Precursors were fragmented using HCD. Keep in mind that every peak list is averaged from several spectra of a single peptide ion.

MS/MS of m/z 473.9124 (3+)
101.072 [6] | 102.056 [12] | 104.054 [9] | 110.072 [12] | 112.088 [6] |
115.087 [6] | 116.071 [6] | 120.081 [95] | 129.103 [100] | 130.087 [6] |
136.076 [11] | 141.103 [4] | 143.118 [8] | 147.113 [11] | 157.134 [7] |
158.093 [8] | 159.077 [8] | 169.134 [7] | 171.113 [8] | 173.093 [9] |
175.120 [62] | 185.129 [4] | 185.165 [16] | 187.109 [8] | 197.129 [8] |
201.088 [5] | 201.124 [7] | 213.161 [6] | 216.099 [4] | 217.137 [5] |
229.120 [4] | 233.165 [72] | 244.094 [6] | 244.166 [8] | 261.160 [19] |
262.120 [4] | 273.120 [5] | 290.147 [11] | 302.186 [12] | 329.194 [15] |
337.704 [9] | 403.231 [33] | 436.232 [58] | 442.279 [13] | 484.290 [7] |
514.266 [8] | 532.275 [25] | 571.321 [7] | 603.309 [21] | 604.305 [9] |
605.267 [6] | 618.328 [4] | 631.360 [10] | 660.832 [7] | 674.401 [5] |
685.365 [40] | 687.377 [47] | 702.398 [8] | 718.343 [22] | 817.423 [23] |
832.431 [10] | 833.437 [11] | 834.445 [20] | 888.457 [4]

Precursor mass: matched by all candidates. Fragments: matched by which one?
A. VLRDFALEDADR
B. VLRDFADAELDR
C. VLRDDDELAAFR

(B)

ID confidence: 99%
What each peak is: {"immonium E": 102.056, "immonium R-NH3": 112.088, "immonium F": 120.081, "y1-NH3": 158.093, "int(AE-CO)": 173.093, "y1": 175.120, "a2": 185.165, "int(AE)": 201.088, "int(LD-CO)": 201.124, "b2": 213.161, "int(LD)": 229.120, "y2-NH3": 273.120, "y2": 290.147, "y3": 403.231, "b4": 484.290, "y4-H2O": 514.266, "y4": 532.275, "y5": 603.309, "y5+i": 604.305, "b5": 631.360, "y11²⁺": 660.832, "a6": 674.401, "b6-NH3": 685.365, "b6": 702.398, "y6": 718.343, "b7": 817.423, "b8": 888.457}